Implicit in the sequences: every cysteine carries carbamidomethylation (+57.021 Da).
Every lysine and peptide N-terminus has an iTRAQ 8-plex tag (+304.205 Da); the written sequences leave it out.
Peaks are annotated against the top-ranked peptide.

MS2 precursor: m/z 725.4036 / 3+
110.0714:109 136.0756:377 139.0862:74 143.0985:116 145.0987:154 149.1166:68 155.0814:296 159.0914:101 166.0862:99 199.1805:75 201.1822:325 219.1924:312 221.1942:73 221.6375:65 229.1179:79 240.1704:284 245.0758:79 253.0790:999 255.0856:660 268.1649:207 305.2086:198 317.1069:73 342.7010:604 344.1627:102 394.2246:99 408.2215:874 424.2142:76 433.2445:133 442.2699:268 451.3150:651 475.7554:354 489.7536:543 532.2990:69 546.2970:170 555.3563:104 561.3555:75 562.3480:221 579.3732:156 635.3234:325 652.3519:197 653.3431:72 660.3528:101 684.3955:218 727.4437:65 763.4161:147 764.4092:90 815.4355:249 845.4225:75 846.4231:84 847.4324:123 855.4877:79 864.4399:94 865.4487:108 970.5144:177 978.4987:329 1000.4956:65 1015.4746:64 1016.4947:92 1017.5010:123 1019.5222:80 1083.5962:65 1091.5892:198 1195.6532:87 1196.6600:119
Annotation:
mz,ion
451.32,y1
579.37,y2
855.49,y4
970.51,y5
1083.60,y6
1196.66,y7
442.27,b1
221.64,b1 2+
555.36,b2
684.40,b3
342.70,b3 2+
815.44,b4
408.22,b4 2+
978.50,b5
489.75,b5 2+
1091.59,b6
546.30,b6 2+
660.35,b8 2+
562.35,y2-NH3
229.12,int. ID
245.08,int. DE
110.07,immonium H
136.08,immonium Y
Suggested sequence: HLEMYLIDEFQK
Estimated confidence: highly likely
Calculated monoisotopic mass: 2173.1703 Da; Share of listed intensity explained: 46%; Bond coverage: 10 of 11; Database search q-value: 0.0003; Source protein: Vacuolar protein sorting-associated protein 35 (C7M84_002140, A0A423TRP3); Position in protein: 68-79; Organism: Penaeus vannamei; Precursor neutral mass: 2173.189 Da; Order not shown by the fragments: E9-F10

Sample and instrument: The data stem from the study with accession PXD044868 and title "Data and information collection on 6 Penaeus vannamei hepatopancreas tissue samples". This sample is of Penaeus vannamei origin. Protease for the digest: trypsin. Which instrument? Q Exactive HF.